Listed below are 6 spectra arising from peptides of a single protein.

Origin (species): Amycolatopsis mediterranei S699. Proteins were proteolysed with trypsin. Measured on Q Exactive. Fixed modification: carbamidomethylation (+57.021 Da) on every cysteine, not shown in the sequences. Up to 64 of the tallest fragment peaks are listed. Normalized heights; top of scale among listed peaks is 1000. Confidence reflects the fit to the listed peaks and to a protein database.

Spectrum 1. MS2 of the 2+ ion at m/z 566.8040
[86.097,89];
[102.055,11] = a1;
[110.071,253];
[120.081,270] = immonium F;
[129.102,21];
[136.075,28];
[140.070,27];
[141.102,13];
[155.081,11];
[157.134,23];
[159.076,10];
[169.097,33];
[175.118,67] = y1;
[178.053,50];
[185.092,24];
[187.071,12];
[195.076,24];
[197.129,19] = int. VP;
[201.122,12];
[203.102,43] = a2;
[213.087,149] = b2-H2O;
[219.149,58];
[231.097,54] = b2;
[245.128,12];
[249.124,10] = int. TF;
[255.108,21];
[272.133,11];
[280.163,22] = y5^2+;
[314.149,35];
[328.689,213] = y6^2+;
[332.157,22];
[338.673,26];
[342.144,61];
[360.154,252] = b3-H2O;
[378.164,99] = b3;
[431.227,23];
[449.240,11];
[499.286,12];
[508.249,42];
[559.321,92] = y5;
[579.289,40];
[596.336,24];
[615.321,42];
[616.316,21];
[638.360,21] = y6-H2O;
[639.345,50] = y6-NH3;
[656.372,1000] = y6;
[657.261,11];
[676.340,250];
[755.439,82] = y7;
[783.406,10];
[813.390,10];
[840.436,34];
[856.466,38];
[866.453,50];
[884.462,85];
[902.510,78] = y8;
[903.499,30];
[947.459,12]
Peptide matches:
#1 ETFVPPTSVR | almost certain, 99%
Looks chimeric with: DRPFVPATHPAFGER/3 at m/z 566.29, with b2 272.133, y4 508.249, y5 579.289, b5 615.321, y6 676.340, b8 884.462

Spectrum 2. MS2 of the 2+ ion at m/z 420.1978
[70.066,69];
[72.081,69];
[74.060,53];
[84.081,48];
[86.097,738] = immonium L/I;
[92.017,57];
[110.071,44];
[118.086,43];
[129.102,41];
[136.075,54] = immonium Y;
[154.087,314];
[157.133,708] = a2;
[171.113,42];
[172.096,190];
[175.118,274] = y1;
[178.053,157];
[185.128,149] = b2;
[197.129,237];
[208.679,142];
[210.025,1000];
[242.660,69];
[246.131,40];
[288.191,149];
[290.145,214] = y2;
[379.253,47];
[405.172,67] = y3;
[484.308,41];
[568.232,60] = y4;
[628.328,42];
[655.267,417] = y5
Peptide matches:
#1 ALSYDDR | almost certain, 99%

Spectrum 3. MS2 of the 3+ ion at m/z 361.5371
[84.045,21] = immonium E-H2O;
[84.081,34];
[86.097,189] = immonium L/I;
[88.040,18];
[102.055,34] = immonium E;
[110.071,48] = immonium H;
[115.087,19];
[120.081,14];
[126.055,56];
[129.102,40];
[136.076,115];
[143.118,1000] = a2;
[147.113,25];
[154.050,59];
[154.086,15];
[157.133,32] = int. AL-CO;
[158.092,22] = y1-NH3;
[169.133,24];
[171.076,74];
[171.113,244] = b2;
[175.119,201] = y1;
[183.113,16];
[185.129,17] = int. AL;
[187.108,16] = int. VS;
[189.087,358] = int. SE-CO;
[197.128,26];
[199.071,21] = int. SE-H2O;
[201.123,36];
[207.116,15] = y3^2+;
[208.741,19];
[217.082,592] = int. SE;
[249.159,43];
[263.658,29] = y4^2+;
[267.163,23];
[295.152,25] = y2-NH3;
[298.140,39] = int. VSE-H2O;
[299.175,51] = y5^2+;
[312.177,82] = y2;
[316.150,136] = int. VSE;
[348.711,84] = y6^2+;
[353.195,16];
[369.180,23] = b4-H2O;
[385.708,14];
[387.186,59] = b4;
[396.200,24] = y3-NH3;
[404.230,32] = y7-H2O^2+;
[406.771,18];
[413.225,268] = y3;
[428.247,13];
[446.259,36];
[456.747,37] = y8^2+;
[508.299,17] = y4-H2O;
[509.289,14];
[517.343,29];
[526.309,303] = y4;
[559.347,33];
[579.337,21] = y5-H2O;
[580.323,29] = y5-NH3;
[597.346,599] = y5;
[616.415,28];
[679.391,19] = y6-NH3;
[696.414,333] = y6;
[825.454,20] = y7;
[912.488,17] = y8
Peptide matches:
#1 AVSEVALTHR | almost certain, 99%

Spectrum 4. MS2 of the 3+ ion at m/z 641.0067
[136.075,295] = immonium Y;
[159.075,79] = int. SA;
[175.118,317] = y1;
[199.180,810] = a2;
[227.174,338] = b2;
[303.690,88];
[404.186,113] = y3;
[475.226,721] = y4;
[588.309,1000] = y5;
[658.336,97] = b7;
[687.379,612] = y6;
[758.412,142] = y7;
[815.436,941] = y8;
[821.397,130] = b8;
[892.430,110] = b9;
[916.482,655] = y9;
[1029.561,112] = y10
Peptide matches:
#1 LIDSSAAYALTGAVIANDR | almost certain, 99%

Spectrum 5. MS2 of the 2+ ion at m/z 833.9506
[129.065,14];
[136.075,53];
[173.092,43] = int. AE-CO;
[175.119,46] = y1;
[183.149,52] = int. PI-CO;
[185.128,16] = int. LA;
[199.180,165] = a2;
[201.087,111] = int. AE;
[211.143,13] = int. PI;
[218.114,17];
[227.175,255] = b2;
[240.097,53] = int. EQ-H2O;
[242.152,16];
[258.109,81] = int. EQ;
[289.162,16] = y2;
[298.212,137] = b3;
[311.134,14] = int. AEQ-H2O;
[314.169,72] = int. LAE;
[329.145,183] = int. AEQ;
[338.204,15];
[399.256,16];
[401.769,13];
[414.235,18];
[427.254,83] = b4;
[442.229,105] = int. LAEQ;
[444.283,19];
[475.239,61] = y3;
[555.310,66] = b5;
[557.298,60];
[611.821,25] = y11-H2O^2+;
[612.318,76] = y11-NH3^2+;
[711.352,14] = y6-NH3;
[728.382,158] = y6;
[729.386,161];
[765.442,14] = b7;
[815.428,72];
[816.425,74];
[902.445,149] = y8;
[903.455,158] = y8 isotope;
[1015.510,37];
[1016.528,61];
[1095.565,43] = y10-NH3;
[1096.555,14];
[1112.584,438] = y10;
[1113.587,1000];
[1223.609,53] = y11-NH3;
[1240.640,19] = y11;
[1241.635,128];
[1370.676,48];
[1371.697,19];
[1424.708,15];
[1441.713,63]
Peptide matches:
#1 ILAEQPISSPGVWNR | almost certain, 99%

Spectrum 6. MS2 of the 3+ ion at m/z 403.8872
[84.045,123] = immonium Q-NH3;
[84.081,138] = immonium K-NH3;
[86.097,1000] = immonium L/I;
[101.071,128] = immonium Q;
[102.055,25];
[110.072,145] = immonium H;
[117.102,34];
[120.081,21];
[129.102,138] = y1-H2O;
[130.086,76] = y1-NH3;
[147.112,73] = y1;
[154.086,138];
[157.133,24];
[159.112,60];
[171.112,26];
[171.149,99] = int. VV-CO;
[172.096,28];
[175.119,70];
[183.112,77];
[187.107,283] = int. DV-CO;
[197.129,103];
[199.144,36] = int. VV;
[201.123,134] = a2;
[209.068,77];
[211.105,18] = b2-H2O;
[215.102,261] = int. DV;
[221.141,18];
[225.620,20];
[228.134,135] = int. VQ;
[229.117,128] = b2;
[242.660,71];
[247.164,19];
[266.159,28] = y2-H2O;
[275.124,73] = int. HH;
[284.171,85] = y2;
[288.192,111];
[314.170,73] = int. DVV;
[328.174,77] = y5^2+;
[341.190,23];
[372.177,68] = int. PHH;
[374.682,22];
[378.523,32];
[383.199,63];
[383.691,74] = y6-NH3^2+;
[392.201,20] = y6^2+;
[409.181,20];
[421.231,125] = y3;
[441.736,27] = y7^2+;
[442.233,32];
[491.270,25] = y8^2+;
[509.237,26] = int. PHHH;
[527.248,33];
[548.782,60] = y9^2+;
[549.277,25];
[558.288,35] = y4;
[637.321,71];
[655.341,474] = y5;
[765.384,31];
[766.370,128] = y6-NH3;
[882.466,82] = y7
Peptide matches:
#1 IDVVQPHHHK | almost certain, 99%

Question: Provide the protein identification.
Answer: L-glutamate gamma-semialdehyde dehydrogenase (RAM_13525, A0A9R0NV43).

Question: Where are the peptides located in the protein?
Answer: IDVVQPHHHK (59-68), ALSYDDR (98-104), ILAEQPISSPGVWNR (160-174), AVSEVALTHR (248-257), LIDSSAAYALTGAVIANDR (448-466), ETFVPPTSVR (528-537).

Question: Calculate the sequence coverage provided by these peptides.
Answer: Coverage by residue: 71 of 542 (13%).